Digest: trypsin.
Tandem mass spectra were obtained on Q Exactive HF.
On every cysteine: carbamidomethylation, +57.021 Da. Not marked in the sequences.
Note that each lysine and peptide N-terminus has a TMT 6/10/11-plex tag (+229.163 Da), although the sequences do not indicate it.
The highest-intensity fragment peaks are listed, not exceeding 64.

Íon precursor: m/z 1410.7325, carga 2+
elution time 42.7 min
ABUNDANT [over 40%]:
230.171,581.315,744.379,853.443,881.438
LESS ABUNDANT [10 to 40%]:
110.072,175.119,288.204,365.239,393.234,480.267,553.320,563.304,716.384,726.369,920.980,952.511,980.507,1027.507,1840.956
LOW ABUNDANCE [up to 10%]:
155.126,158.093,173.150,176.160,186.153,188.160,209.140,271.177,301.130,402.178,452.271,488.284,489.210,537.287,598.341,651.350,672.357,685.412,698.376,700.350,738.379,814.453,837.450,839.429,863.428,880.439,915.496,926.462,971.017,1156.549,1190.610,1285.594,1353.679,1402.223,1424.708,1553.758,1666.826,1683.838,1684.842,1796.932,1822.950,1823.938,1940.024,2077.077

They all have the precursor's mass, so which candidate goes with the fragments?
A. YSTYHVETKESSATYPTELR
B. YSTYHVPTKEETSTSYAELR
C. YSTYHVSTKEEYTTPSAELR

Answer: B, YSTYHVPTKEETSTSYAELR. Ion types: b and y; matched: 12 for A, 20 for B and 14 for C.

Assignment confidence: near certain
Ion assignments: 881.438 [b(5)], 744.379 [b(4)], 853.443 [a(5)], 230.171 [intact tag], 581.315 [b(3)], 716.384 [a(4)], 288.204 [y(2)], 480.267 [b(2)], 1840.956 [y(14)], 393.234 [b(1)], 175.119 [y(1)], 980.507 [b(6)], 563.304 [b(3)-H2O], 726.369 [b(4)-H2O], 553.320 [a(3)], 365.239 [a(1)], 110.072 [imm(H)], 1027.507 [y(9)], 920.980 [y(14)(2+)], 952.511 [a(6)], 1156.549 [y(10)], 1823.938 [y(14)-NH3], 452.271 [a(2)], 738.379 [y(6)], 814.453 [int(PTKEE)], 1285.594 [y(11)], 158.093 [y(1)-NH3], 926.462 [y(8)], 863.428 [b(5)-H2O], 839.429 [y(7)], 685.412 [int(PTKE)], 271.177 [y(2)-NH3], 1822.950 [y(14)-H2O], 1940.024 [y(15)], 488.284 [y(4)], 489.210 [int(STYH)], 651.350 [y(5)], 301.130 [int(YH)], 915.496 [int(PTKEET)], 402.178 [int(TYH)], 1402.223 [parent-NH3(2+)], 2077.077 [y(16)]